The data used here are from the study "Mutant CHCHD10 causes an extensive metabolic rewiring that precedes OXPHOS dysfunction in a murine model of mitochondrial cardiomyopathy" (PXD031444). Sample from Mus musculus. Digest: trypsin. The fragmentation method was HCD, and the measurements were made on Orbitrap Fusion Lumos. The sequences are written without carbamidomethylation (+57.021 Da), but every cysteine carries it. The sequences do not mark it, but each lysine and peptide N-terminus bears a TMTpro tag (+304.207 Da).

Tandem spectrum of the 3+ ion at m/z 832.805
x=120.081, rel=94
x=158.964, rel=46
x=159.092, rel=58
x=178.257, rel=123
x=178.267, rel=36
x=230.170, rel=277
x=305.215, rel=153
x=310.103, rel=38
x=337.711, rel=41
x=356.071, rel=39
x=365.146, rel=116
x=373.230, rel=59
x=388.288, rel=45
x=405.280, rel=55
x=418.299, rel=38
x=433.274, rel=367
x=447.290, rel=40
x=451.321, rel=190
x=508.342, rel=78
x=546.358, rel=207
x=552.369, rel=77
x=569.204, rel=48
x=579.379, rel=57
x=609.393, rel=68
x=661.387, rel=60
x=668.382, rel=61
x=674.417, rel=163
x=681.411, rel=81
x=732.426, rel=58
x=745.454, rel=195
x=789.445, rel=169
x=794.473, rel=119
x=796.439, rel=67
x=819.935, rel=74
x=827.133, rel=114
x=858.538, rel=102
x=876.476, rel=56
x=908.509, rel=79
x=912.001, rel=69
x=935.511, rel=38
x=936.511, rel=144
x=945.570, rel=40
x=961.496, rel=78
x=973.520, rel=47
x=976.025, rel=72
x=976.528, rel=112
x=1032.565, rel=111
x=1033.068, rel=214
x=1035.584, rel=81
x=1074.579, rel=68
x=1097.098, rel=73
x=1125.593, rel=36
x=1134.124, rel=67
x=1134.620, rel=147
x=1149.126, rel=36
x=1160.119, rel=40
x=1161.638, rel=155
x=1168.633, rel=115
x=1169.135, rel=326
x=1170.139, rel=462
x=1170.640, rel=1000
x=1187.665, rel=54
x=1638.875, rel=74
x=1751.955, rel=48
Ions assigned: {"intact tag": 305.22, "a1": 405.28, "b1": 433.27, "y1": 451.32, "b2": 546.36, "y2": 552.37, "y9^2+": 668.38, "b3": 674.42, "y3": 681.41, "b4": 745.45, "y4": 796.44, "y12^2+": 819.94, "prec-NH3^3+": 827.13, "b5": 858.54, "y13^2+": 876.48, "y14^2+": 912.00, "y5-NH3": 935.51, "b6": 945.57, "y15^2+": 976.03, "y15^2+ iso1": 976.53, "y16^2+": 1032.57, "y16^2+ iso1": 1033.07, "b8": 1161.64, "y12": 1638.88, "y13": 1751.96}
Shortlist:
  QLQALSSELAQARDETK (prob. 0.99)
Elemental formula: C94[13C]14H184N26[15N]4O36; Backbone bonds with an ion: 11 of 16; Neutral mass: 2495.393 Da
Likely interfering peptide: IAENNDLLWMDYHQK/3 at m/z 833.44, with y2 579.38, b4 732.43, b6 961.50, b7 1074.58, b8 1187.67